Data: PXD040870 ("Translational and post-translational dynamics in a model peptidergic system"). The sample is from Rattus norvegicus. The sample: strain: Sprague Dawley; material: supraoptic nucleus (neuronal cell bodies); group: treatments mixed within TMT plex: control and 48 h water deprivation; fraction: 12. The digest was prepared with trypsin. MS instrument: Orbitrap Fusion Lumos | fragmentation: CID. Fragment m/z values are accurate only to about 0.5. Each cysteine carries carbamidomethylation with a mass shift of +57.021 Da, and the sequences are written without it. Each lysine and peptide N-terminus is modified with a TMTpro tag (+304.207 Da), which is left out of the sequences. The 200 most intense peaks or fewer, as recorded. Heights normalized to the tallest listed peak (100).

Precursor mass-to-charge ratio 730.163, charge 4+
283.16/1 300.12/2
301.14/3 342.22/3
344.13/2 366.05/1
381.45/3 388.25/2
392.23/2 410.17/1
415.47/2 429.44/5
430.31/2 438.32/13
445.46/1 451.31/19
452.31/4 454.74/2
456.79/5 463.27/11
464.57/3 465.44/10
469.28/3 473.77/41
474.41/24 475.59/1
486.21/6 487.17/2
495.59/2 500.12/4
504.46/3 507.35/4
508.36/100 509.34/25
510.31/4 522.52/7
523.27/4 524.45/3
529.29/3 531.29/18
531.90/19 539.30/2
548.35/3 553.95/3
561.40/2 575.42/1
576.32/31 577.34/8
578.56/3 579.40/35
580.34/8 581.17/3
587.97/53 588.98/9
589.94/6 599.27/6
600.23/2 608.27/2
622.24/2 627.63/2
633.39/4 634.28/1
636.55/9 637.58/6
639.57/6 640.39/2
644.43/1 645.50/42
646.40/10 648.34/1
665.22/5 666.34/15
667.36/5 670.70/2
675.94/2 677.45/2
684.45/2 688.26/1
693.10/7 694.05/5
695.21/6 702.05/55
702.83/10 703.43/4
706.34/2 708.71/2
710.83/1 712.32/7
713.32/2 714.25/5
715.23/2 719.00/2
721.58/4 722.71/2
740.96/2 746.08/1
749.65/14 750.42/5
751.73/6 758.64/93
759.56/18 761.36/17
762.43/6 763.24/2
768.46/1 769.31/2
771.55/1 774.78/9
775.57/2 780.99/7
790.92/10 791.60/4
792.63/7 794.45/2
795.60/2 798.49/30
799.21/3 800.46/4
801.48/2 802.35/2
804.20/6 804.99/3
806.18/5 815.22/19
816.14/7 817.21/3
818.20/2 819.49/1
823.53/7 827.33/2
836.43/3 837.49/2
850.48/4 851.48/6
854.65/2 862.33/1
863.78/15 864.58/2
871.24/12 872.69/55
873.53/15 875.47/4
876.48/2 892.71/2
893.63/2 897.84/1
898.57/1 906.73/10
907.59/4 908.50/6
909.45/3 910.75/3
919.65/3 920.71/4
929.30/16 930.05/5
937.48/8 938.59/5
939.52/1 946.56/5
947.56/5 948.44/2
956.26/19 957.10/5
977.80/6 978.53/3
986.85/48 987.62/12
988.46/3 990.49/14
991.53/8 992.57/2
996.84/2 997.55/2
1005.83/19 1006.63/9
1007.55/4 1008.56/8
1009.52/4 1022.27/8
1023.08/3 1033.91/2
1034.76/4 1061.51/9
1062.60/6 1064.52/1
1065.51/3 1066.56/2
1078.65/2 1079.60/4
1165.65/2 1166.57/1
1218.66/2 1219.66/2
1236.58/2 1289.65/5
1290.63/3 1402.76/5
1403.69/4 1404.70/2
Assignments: y2+ = 508.36, y13++ = 758.64, b11++ = 702.05, y15++ = 872.69, b9++ = 587.97, y17++ = 986.85, b10++ = 645.50, b7++ = 473.77, y3+ = 579.40, b3+ = 576.32, y2+ iso1 = 509.34, y14++ = 815.22, y1+ = 451.31, b16++ = 956.26, b17++ = 1005.83, b8++ = 531.29, b5+ = 761.36, y16++ = 929.30, y4+ = 666.34, y8-NH3+ = 990.49, b6++ = 438.32, b14++ = 871.24, b2+ = 463.27, b15++ = 906.73, b8+ = 1061.51, b3+ iso1 = 577.34, y3+ iso1 = 580.34, y8-NH3+ iso1 = 991.53, y6+ = 851.48, b5+ iso1 = 762.43, y7+ = 908.50, b10+ = 1289.65, b7+ = 946.56, y4+ iso1 = 667.36, b11+ = 1402.76, b11+ iso1 = 1403.69, b4+ = 633.39, b6+ = 875.47, y1+ iso1 = 452.31, b10+ iso1 = 1290.63, y7+ iso1 = 909.45, a3+ = 548.35, b6+ iso1 = 876.48, b4+ iso1 = 634.28
ID: SAIGQNADLDLPQIAVVGGQSAGK (99%)
Formula: C114[13C]14H215N31[15N]4O41
Calculated mass: 2916.6166 Da
Share of listed intensity explained: 57%
Backbone bonds with an ion: 19 of 23
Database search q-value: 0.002
Protein: Dynamin-1 (Dnm1, P21575)
Position in protein: 21-44
Taxon: Rattus norvegicus
Peptide ends: one end was not made by the enzyme
Order not shown by the fragments: S1-A2, P12-I14, G19-Q20